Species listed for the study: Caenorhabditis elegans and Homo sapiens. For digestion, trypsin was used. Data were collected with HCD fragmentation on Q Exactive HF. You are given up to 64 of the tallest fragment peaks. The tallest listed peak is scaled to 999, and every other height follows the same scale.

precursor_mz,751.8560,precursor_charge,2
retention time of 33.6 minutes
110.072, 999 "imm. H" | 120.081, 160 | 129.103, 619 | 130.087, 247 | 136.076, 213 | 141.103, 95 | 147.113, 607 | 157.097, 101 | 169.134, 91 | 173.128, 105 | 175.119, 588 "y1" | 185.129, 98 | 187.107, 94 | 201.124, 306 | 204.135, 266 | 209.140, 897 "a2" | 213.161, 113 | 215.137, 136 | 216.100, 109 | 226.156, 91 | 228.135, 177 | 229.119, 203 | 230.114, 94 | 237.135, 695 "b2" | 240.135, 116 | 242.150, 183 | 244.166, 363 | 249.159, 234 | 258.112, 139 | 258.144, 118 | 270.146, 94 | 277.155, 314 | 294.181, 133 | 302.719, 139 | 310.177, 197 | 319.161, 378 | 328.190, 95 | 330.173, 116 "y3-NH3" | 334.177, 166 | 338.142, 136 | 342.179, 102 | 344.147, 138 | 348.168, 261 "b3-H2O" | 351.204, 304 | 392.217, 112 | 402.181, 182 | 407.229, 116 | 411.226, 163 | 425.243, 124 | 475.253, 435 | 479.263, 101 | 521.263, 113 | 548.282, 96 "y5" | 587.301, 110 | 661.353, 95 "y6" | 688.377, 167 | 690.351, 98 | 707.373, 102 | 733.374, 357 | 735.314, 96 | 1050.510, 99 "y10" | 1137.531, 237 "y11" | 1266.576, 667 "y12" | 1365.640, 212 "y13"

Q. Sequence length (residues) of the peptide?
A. Residues: 14.

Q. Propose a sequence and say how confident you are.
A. HVESSGNMLSNTAR
Reliability: 0.99

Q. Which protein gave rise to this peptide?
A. Vacuolar protein sorting-associated protein 13 (vps-13a, Q94010, Caenorhabditis elegans), residues 2243 to 2256.

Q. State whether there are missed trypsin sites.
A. No missed sites.

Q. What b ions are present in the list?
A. b2.

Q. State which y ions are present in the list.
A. y1, y5, y6, y10, y11, y12 and y13.